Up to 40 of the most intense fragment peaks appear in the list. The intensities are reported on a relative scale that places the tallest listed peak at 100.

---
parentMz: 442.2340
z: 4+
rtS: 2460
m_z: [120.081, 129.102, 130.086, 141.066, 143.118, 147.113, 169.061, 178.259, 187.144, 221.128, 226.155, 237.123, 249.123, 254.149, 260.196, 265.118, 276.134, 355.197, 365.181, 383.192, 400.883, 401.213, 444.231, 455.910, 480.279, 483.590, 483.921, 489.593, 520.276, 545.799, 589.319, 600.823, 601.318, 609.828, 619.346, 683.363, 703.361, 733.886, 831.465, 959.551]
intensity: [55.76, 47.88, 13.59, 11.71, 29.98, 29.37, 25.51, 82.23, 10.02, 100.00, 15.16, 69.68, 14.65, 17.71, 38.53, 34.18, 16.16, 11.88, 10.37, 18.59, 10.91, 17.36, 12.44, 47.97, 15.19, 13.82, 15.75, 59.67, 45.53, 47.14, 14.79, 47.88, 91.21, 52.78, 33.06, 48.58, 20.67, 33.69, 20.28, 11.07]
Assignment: EGLTFQMKKNAEELK - 0.99
Modified residues: none; Formula: C77H128N20O25S; Theoretical neutral mass: 1764.9080 Da; Precursor mass error: -0.6 ppm; Intensity explained: 65%; Cleavages seen: 9 of 14; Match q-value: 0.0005; Measured neutral mass: 1764.907 Da
Identified fragments: imm. F 120.081 | y1-H2O 129.102 | y1-NH3 130.086 | y1 147.113 | b2-H2O 169.061 | int. TF-CO 221.128 | int. TF 249.123 | y2 260.196 | int. FQ 276.134 | b4-H2O 383.192 | y11+++ 455.910 | y8++ 480.279 | y12+++ 489.593 | y9++ 545.799 | y5 589.319 | y10-H2O++ 600.823 | y10-NH3++ 601.318 | y10++ 609.828 | y11++ 683.363 | y6 703.361 | y12++ 733.886 | y8 959.551

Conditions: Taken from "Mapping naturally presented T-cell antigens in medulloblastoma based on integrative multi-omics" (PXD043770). Origin (species): Homo sapiens. The sample: material: brain tumor tissue; clinical group: medulloblastoma; extract: HLA class II immunoprecipitation (Tü39 and L243). Protease: none. Instrument used: Orbitrap Fusion Lumos. Fragmentation used: HCD.